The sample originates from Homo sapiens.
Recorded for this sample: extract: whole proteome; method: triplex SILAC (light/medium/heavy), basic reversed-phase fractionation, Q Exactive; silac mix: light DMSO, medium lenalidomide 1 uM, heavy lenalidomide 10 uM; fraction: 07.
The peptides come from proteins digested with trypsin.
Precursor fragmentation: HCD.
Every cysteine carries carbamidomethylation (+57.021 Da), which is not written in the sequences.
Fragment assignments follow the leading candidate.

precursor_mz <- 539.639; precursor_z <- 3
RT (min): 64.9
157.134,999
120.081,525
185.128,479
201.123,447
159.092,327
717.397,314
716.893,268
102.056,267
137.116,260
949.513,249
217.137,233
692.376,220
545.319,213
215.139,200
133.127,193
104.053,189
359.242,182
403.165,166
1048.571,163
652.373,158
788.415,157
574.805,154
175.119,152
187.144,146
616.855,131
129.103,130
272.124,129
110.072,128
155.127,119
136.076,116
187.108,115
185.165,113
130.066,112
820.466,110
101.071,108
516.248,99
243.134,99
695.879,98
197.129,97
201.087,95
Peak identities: y_1 +R 175.12, y_3 +AL 359.24, y_6 +GEF 692.38, y_7 +K 820.47, y_8 +E 949.51, y_9 +V 1048.57, y_11(2+) +AL 616.86, y_12(2+) +A 652.37, y_13(2+) +E 716.89, b_2 +AL 185.13, a_2 157.13, internal-EA 201.09, internal-LE-CO 215.14, internal-LE 243.13, internal-EAA 272.12, Imm-E 102.06, Imm-F 120.08, y_13(2+) 13C 717.40
Best candidate: ALEAALVEKGEFALR (prob. 99%)
Modifications: none
Intensity explained: 56%
Bond coverage: 9 of 14
Source protein: Centromere protein F (CENPF, P49454)
Position in protein: 2092-2106
Protein's organism: Homo sapiens
Measured neutral mass: 1615.895 Da